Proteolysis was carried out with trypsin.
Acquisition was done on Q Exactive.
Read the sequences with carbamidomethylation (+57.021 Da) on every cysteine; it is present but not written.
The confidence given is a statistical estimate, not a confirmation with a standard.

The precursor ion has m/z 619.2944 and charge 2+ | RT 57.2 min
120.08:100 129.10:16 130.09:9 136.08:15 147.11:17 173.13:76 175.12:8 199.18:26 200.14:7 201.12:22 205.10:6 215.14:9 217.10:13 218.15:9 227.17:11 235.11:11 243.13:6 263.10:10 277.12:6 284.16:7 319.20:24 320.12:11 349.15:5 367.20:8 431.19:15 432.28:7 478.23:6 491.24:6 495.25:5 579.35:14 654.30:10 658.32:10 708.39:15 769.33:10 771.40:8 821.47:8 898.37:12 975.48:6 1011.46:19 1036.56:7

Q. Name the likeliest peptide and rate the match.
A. FDGFLYQGYK
Confidence: fairly high

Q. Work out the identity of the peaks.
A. y1 147.11, y3 367.20, y4 495.25, y5 658.32, y6 771.40, y8 975.48, b2 263.10, b3 320.12, y1-H2O 129.10, y1-NH3 130.09, y4-NH3 478.23, a2 235.11, internal-YQG 349.15, imm. F 120.08, imm. Y 136.08
Further peaks fit a co-eluting peptide: SLTNIEFITAK/2 at m/z 618.85, with b2 201.12, y2 218.15, y3 319.20, y4 432.28, y5 579.35, y6 708.39, y7 821.47